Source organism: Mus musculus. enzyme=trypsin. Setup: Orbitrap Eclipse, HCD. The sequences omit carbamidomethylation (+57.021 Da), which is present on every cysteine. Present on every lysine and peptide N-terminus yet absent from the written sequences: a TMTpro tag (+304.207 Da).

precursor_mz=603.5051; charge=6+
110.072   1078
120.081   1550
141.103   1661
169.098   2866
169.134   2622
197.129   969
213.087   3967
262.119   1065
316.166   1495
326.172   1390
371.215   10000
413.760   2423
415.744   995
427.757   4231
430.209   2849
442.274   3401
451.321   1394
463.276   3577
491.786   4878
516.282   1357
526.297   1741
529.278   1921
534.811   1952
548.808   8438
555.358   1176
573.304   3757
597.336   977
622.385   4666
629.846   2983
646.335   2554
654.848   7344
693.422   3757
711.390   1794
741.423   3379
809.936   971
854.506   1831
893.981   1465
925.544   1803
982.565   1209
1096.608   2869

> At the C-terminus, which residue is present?
Lysine, K.

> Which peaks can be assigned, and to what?
451.321,y1
622.385,y3
693.422,y4
415.744,y5++
516.282,y8++
573.304,y9++
629.846,y10++
809.936,y13++
893.981,y15++
442.274,b1
555.358,b2
741.423,b4
371.215,b4++
854.506,b5
427.757,b5++
925.544,b6
463.276,b6++
982.565,b7
491.786,b7++
1096.608,b8
548.808,b8++
597.336,b9++
654.848,b10++
711.390,b11++
646.335,b10-NH3++
141.103,PA-CO internal
169.098,PA internal
169.134,PV-CO internal
197.129,PV internal
213.087,PD internal
262.119,FN internal
316.166,PAF internal
326.172,PDL internal
430.209,PAFN internal
529.278,PAFNV internal
110.072,imm H
120.081,imm F

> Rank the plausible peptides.
HIADLAGNPDLVLPVPAFNVINGGSHAGNK
Conf.: almost certain

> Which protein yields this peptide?
Beta-enolase (Eno3, P21550), residues 133 to 162.

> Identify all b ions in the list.
b1, b2, b4, b5, b6, b7, b8, b9, b10 and b11.

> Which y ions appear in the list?
y1, y3, y4, y5, y8, y9, y10, y13 and y15.